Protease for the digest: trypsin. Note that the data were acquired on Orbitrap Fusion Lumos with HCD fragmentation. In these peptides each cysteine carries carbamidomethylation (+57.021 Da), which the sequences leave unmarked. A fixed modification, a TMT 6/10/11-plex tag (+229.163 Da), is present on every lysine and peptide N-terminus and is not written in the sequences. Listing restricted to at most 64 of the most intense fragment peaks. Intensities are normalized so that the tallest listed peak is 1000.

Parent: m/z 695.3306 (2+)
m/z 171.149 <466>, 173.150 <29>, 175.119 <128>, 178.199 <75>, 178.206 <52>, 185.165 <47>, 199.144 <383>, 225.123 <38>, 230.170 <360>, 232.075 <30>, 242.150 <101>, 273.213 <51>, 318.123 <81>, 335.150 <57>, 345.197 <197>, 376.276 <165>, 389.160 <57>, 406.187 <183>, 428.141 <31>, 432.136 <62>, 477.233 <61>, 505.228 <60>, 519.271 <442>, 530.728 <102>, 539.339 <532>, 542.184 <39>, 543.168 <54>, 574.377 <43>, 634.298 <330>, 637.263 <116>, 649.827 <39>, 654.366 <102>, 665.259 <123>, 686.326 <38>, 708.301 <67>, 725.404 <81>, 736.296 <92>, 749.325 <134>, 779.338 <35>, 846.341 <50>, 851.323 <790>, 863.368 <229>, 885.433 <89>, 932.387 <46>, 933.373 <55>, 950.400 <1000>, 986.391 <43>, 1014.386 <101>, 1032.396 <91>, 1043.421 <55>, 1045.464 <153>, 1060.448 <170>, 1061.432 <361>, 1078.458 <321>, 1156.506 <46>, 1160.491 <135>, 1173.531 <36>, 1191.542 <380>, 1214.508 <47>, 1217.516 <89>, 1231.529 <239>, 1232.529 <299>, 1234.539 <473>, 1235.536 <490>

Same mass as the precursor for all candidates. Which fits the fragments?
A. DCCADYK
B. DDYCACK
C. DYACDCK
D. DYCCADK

A; DCCADYK.

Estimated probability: 99%
Matched peaks: b5 851.323, y2 539.339, tag ion 230.170, b1 345.197, y1 376.276, y6 1045.464, b3 665.259, a3 637.263, y3 654.366, b6 1014.386, b4 736.296, y5 885.433, y4 725.404, a4 708.301, a2 477.233, b2 505.228, a6 986.391, precursor-H2O++ 686.326